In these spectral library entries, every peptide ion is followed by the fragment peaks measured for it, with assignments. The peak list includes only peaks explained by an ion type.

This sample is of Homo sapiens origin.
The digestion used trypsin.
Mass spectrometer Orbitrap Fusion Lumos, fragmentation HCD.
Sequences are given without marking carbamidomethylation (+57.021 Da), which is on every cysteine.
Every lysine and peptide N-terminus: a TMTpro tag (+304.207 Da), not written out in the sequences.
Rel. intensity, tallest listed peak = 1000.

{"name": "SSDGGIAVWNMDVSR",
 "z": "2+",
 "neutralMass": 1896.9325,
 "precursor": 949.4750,
 "data": [[159.09, 51, "W immonium"], [175.12, 149, "y1"], [245.12, 49, "y2-NH3"], [262.15, 50, "y2"], [305.21, 52, "whole tag"], [361.22, 518, "y3"], [392.25, 123, "b1"], [476.25, 50, "y4"], [479.28, 34, "b2"], [547.20, 32, "int WNMD"], [594.31, 305, "b3"], [607.29, 64, "y5"], [651.33, 31, "b4"], [704.30, 51, "y6-NH3"], [708.35, 134, "b5"], [721.33, 87, "y6"], [793.44, 66, "a6"], [821.43, 233, "b6"], [890.38, 32, "y7-NH3"], [892.47, 287, "b7"], [907.41, 190, "y7"], [940.47, 157, "p-H2O++"], [963.54, 36, "a8"], [991.54, 350, "b8"], [1006.48, 100, "y8"], [1077.51, 183, "y9"], [1177.62, 79, "b9"], [1190.60, 54, "y10"], [1247.62, 72, "y11"], [1286.63, 32, "y12-H2O"], [1291.66, 40, "b10"], [1304.64, 1000, "y12"], [1402.65, 31, "y13-NH3"], [1419.67, 98, "y13"], [1506.70, 161, "y14"], [1537.73, 113, "b12"]]}
Chance of being right: 0.99

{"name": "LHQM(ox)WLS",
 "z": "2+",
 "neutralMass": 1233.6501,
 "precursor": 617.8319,
 "data": [[110.07, 38, "H immonium"], [159.09, 98, "W immonium"], [305.21, 29, "whole tag"], [390.30, 47, "a1"], [406.72, 29, "b4-H2O++"], [407.22, 35, "b4-NH3++"], [415.73, 1000, "b4++"], [418.30, 158, "b1"], [447.21, 33, "int M(ox)WL"], [508.77, 178, "b5++"], [527.36, 80, "a2"], [555.36, 343, "b2"], [565.31, 27, "b6++"], [585.83, 40, "p-CH4SO++"], [655.42, 31, "a3"], [683.42, 146, "b3"], [766.45, 55, "b4-CH4SO"], [830.45, 50, "b4"]]}
Chance of being right: 0.98

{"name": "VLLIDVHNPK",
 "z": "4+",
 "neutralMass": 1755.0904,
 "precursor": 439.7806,
 "data": [[110.07, 297, "H immonium"], [209.14, 28, "int VH-CO"], [224.11, 29, "int HN-CO"], [229.12, 35, "int ID"], [237.13, 108, "int VH"], [252.11, 229, "int HN"], [274.69, 41, "y2++"], [305.21, 188, "whole tag"], [342.20, 37, "int LID"], [351.18, 69, "int VHN"], [352.16, 174, "int DVH"], [376.29, 255, "a1"], [400.24, 128, "y4++"], [404.28, 1000, "b1"], [449.78, 30, "y5++"], [451.32, 207, "y1"], [465.25, 66, "int IDVH"], [466.20, 99, "int DVHN"], [489.37, 57, "a2"], [507.29, 56, "y6++"], [517.37, 850, "b2"], [548.37, 995, "y2"], [563.83, 54, "y7++"], [602.46, 31, "a3"], [630.45, 250, "b3"], [644.41, 24, "y3-H2O"], [645.39, 31, "y3-NH3"], [662.42, 227, "y3"], [799.47, 26, "y4"]]}
Chance of being right: 0.99